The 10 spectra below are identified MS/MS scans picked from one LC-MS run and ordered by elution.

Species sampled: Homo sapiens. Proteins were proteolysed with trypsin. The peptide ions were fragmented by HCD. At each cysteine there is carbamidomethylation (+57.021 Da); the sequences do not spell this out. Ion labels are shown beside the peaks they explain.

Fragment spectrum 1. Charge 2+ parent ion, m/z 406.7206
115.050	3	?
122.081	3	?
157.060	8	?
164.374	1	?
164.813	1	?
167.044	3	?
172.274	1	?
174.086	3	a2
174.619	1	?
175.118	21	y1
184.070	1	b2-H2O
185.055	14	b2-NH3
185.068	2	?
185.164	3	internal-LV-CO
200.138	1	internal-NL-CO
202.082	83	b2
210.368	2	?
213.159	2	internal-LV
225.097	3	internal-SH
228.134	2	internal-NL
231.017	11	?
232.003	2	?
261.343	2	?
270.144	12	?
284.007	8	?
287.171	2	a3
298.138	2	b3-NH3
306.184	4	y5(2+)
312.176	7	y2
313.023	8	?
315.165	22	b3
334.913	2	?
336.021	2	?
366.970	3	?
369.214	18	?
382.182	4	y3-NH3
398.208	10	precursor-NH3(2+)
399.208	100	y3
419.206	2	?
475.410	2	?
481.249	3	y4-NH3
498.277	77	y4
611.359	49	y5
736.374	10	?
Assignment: SNLVSHR
ID confidence: 99%
PTMs: none

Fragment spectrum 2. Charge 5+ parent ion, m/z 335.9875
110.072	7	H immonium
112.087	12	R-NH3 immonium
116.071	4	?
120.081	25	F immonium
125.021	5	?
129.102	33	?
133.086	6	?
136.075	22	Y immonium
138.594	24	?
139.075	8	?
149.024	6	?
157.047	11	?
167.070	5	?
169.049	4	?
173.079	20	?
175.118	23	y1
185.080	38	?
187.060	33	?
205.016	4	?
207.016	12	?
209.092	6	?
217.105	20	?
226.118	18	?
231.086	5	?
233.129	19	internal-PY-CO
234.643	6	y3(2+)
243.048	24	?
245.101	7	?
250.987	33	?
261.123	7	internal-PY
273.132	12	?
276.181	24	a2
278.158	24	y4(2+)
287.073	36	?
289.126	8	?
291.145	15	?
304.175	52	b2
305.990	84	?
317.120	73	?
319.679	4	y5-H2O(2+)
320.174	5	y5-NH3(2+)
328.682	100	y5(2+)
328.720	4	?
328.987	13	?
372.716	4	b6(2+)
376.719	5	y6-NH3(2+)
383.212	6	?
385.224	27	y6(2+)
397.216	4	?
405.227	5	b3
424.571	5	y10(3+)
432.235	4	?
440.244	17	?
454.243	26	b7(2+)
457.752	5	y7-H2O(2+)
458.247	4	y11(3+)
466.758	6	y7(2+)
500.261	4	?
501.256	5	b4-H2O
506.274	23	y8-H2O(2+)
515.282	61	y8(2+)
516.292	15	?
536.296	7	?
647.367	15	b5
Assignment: RFTNKPYLTSHRR
ID confidence: 99%
PTMs: none

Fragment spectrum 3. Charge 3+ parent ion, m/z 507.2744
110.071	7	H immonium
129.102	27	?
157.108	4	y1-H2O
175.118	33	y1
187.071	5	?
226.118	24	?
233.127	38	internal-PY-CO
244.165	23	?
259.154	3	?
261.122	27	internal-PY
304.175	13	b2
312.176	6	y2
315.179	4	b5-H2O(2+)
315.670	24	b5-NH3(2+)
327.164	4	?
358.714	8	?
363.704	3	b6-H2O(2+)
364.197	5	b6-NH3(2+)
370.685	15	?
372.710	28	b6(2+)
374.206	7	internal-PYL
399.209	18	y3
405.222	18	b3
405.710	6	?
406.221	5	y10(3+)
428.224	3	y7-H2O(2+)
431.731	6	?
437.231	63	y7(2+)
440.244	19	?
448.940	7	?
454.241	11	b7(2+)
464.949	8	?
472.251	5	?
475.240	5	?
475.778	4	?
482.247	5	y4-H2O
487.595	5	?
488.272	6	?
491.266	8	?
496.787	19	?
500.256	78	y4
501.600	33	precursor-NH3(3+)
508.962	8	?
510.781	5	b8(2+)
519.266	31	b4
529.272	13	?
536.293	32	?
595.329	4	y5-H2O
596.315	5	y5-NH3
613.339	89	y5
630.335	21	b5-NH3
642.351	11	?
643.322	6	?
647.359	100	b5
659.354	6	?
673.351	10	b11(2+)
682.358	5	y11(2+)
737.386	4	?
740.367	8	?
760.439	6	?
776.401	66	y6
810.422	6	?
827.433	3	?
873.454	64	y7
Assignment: RFTNKPYLTSHR
ID confidence: 99%
PTMs: none

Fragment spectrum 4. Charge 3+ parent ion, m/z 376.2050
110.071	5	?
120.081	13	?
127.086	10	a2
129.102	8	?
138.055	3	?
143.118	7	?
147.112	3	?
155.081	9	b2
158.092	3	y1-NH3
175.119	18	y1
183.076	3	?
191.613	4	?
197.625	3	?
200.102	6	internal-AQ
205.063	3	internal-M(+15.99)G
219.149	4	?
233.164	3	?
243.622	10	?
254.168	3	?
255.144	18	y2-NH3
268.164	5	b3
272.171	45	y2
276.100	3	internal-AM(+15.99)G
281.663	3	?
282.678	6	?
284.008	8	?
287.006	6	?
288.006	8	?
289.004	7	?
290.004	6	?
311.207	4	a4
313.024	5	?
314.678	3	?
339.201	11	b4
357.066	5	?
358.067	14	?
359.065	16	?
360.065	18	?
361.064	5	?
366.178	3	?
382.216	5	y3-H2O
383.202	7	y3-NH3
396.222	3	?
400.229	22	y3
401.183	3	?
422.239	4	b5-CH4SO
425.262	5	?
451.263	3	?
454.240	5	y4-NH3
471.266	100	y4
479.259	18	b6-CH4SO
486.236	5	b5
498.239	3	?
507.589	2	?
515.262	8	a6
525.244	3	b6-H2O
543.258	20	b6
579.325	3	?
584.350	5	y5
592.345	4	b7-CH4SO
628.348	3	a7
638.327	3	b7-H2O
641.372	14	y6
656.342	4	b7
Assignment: GPLAM(+15.99)GLAQPR
ID confidence: 99%
PTMs: oxidation on M5

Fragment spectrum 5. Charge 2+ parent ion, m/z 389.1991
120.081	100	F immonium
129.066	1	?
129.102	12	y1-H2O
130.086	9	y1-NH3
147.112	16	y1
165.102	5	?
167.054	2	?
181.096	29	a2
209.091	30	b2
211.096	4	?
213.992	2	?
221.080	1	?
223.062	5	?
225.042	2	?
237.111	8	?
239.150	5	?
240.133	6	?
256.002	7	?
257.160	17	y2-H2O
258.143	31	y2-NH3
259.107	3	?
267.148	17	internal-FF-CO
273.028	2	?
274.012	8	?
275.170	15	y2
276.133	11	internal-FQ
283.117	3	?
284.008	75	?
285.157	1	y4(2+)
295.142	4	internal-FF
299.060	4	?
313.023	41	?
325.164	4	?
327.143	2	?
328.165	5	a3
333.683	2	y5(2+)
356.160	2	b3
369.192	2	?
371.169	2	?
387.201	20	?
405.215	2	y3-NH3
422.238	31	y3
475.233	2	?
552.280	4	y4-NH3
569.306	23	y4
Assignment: (-17.03)-QPFFQK
ID confidence: 99%
PTMs: cyclisation to pyroglutamate on the N-terminus

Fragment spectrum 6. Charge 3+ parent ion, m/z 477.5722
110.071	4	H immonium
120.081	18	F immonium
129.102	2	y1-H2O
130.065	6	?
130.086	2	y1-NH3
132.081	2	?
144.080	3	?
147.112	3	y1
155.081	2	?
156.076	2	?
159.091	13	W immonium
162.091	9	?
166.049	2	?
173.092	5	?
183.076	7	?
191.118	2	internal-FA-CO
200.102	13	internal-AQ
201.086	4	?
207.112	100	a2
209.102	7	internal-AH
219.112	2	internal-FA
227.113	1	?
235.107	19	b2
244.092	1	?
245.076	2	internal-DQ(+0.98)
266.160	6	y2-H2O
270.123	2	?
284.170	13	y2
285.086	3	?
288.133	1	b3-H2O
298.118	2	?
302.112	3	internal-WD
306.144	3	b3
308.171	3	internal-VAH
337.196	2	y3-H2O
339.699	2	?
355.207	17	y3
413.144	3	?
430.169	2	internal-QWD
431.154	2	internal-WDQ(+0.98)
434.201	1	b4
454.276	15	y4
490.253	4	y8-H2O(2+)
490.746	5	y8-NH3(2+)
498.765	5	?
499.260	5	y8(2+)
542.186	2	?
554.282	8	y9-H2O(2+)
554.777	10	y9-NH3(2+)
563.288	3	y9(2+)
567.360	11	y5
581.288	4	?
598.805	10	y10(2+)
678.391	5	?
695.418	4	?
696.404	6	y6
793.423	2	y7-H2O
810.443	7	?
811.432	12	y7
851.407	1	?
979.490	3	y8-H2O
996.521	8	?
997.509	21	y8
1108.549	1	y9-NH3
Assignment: SFAQWDQ(+0.98)LVAHK
ID confidence: 95%
PTMs: deamidation on Q7

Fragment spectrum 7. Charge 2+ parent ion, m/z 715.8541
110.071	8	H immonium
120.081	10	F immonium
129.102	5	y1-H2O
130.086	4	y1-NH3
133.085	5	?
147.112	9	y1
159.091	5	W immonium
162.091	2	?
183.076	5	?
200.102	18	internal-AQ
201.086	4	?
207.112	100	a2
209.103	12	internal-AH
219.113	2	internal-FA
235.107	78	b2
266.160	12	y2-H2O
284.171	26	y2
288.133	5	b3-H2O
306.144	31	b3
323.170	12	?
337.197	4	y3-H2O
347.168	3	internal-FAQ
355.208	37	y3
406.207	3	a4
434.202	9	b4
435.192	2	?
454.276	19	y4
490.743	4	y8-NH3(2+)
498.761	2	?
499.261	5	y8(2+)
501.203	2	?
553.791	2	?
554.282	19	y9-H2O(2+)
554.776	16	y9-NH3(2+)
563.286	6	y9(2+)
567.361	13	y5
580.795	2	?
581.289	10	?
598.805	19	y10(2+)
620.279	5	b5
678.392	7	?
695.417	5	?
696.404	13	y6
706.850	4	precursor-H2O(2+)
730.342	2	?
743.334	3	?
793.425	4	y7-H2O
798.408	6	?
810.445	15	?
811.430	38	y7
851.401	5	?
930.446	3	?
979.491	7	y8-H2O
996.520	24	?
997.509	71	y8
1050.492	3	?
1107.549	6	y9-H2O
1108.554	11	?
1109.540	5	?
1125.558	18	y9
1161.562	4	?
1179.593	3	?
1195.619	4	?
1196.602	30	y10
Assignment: SFAQWDQ(+0.98)LVAHK
ID confidence: 99%
PTMs: deamidation on Q7

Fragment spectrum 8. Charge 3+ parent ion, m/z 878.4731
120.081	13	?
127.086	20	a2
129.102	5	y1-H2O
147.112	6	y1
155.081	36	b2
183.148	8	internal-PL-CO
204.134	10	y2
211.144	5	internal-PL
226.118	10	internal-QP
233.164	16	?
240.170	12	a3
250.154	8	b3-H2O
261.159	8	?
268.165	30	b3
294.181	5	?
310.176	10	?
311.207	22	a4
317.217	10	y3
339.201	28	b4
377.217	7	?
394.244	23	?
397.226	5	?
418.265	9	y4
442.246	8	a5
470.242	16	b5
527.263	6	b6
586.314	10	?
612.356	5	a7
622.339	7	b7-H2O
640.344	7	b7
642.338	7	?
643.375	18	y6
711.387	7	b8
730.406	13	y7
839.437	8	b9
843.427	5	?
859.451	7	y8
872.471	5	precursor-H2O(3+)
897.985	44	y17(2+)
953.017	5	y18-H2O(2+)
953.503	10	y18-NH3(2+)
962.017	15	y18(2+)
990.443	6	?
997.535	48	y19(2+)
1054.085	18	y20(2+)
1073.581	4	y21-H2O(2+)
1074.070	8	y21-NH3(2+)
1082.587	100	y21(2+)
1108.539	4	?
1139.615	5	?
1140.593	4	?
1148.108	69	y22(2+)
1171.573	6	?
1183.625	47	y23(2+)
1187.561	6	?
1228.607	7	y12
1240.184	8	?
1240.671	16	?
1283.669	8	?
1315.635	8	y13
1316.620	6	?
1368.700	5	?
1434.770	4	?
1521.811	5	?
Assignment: GPLAMGLAQPRLLSGPSQESPQTLGK
ID confidence: 99%
PTMs: none

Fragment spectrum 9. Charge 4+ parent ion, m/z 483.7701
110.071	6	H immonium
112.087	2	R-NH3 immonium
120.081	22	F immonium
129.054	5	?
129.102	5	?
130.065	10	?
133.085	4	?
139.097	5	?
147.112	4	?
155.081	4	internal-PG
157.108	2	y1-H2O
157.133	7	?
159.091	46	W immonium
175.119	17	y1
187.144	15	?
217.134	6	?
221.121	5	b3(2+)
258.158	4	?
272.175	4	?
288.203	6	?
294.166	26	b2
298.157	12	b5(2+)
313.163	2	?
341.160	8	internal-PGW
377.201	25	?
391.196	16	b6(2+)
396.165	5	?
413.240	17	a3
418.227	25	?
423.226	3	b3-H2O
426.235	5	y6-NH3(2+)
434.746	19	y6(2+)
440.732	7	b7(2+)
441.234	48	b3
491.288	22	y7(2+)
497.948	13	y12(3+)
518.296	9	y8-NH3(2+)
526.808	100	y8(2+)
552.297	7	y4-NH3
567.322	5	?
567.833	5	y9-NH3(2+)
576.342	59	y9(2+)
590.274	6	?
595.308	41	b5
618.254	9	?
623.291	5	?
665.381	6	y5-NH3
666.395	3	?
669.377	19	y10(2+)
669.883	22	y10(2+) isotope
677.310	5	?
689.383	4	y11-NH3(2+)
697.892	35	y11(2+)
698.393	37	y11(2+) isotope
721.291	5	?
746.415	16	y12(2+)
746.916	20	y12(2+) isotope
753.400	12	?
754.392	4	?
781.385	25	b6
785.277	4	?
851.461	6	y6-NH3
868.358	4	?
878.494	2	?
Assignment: RHFPGWVALWLHTRR
ID confidence: 99%
PTMs: none

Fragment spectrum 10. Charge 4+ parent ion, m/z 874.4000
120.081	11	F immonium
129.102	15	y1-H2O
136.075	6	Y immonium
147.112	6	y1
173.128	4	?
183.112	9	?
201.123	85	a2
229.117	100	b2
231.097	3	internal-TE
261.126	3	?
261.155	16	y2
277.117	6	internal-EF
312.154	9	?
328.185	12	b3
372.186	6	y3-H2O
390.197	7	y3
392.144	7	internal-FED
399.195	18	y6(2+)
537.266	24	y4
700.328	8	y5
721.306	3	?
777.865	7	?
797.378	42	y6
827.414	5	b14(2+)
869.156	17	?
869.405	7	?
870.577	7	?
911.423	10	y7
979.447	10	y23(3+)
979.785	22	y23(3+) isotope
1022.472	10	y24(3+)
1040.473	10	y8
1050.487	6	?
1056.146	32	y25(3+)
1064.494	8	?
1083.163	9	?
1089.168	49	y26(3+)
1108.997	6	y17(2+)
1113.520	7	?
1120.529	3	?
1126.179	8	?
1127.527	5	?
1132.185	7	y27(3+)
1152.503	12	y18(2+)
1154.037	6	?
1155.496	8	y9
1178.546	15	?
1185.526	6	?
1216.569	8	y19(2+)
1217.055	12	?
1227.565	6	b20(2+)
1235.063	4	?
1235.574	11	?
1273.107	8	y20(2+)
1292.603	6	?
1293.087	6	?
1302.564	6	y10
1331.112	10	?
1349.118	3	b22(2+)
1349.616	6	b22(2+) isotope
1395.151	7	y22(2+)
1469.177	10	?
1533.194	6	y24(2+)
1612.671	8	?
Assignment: VEVTEFEDIKSGYRIDFYFDENPYFENK as its M+1 isotope
ID confidence: 90%
PTMs: none